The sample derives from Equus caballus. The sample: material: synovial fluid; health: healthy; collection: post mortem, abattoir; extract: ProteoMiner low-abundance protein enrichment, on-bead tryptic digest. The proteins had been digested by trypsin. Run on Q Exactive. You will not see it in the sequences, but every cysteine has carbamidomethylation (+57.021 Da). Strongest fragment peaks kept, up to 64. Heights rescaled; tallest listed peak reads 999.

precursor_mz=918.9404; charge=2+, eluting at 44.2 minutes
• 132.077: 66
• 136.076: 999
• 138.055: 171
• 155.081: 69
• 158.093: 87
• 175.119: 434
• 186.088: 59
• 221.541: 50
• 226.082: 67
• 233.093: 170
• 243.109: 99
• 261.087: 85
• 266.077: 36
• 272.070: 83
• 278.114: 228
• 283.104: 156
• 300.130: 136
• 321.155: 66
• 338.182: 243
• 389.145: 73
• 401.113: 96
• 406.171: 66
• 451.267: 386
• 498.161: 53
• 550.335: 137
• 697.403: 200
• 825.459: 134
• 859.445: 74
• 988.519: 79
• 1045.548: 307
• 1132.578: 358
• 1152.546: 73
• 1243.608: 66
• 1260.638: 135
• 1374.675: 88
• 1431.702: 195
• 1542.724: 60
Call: YNQGNQSGYQFVLYR, 99%
Modified residues: none
Formula: C83H117N23O25
Theoretical neutral mass: 1835.8591 Da
Mass error: +3.9 ppm
Source protein: Thiol proteinase inhibitor (KNG1, A0A5F5PUE2)
Position in protein: 43-57
Organism: Equus caballus
Neutral mass: 1835.866 Da
Stretches of unproven order: Y1-N2
Labelled peaks: {"136.076": "immonium Y", "158.093": "y1-17", "175.119": "y1", "186.088": "internal QG", "243.109": "internal NQ", "261.087": "b2-17", "278.114": "b2", "300.130": "internal NQG", "321.155": "y2-17", "338.182": "y2", "389.145": "b3-17", "406.171": "b3", "451.267": "y3", "550.335": "y4", "697.403": "y5", "825.459": "y6", "988.519": "y7", "1045.548": "y8", "1132.578": "y9", "1243.608": "y10-17", "1260.638": "y10", "1374.675": "y11", "1431.702": "y12", "1542.724": "y13-17"}